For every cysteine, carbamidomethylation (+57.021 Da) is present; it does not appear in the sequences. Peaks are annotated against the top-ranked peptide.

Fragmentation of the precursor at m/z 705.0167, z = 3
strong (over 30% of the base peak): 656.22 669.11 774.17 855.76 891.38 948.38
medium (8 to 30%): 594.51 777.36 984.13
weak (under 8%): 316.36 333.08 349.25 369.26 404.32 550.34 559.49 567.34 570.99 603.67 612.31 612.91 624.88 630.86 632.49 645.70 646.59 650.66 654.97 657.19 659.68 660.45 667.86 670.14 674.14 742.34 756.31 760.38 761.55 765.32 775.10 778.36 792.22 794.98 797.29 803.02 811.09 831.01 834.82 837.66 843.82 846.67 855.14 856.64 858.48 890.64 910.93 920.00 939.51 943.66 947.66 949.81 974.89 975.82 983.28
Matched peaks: [(567.34, "y5"), (594.51, "b16+++ or b6-NH3"), (656.22, "b18+++"), (669.11, "b12++"), (760.38, "y7-NH3"), (761.55, "y7-NH3 M+1"), (774.17, "b14++"), (777.36, "y7"), (778.36, "y7 M+1"), (855.76, "b15++"), (891.38, "b16++"), (948.38, "b17++")]
Call: KNGTPISSWHDIPLYANAE, secure
PTMs: none | Formula: C95H141N25O30 | Mass error: +0.3 ppm | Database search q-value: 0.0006 | Protein match: Inorganic pyrophosphatase (ppa1, P19117) | Protein's organism: Schizosaccharomyces pombe | Stretches of unproven order: K1-I12, P13-L14

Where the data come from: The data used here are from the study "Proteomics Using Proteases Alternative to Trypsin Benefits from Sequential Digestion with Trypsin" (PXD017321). The sample was obtained from Schizosaccharomyces pombe OY26. The sample: strain: oy26; material: whole cell lysate; extract: in-gel digest with GluC. Protease: Glu-C. Spectra were recorded on LTQ Orbitrap Elite using CID fragmentation. MS2 resolution: low (0.5 m/z tolerance).